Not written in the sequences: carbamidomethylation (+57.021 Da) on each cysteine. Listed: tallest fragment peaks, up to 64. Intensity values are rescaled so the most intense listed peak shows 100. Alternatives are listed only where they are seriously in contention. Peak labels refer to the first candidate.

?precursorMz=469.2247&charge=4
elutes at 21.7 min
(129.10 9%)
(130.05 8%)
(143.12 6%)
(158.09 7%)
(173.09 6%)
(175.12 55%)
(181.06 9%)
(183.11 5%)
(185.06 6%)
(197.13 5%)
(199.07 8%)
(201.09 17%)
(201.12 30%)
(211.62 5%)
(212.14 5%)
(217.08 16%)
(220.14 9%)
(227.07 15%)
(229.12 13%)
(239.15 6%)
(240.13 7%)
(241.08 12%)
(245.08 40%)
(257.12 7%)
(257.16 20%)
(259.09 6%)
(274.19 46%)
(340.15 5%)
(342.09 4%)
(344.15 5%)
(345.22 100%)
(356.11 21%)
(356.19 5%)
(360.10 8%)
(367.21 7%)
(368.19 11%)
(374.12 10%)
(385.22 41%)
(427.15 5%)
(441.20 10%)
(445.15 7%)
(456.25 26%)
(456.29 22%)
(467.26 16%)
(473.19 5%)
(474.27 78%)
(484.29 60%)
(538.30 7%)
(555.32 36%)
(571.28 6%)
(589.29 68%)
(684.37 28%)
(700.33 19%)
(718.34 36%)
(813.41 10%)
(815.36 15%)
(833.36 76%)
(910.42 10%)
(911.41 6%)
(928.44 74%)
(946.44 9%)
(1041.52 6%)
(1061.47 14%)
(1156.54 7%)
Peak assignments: 175.12 -> y1 +R | 274.19 -> y2 +V | 345.22 -> y3 +A | 474.27 -> y4 +E | 589.29 -> y5 +D | 718.34 -> y6 +E | 833.36 -> y7 +D | 946.44 -> y8 +I | 1061.47 -> y9 +D | 257.16 -> b2 +KQ | 385.22 -> b3 +Q | 484.29 -> b4 +V | 555.32 -> b5 +A | 684.37 -> b6 +E | 813.41 -> b7 +E | 928.44 -> b8 +D | 1041.52 -> b9 +I | 1156.54 -> b10 +D | 158.09 -> y1-NH3 | 456.25 -> y4-H2O | 571.28 -> y5-H2O | 700.33 -> y6-H2O | 815.36 -> y7-H2O | 239.15 -> b2-H2O | 240.13 -> b2-NH3 | 367.21 -> b3-H2O | 368.19 -> b3-NH3 | 467.26 -> b4-NH3 | 538.30 -> b5-NH3 | 910.42 -> b8-H2O | 911.41 -> b8-NH3 | 456.29 -> a4 | 173.09 -> int(AE-CO) | 201.09 -> int(AE) | 201.12 -> int(DI-CO) | 217.08 -> int(ED-CO) | 227.07 -> int(ED-H2O) | 229.12 -> int(DI) | 241.08 -> int(EE-H2O) | 245.08 -> int(ED) | 257.12 -> int(QQ) | 259.09 -> int(EE) | 342.09 -> int(DED-H2O) | 344.15 -> int(DID) | 356.11 -> int(EED-H2O) | 356.19 -> int(QQV) | 360.10 -> int(DED) | 374.12 -> int(EED) | 445.15 -> int(AEED) | 473.19 -> int(EDID)
Sequence: KQQVAEEDIDEDEAVR
Estimated probability: 99%
Could also be: none in contention
Precursor mass error: -0.2 ppm | Share of listed intensity explained: 92% | Precursor neutral mass: 1872.870 Da | Stretches of unproven order: K1-Q2

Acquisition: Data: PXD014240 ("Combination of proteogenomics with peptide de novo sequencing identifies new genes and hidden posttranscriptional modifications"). Sampled organism(s): Sordaria macrospora. The sample: strain: R19027 (wild type); genotype: wild type; genome: PRJNA391581; material: mycelium; time: 7 days; medium: BMM liquid medium; method: trypsin digestion, pH 8. Proteolytic enzyme: trypsin.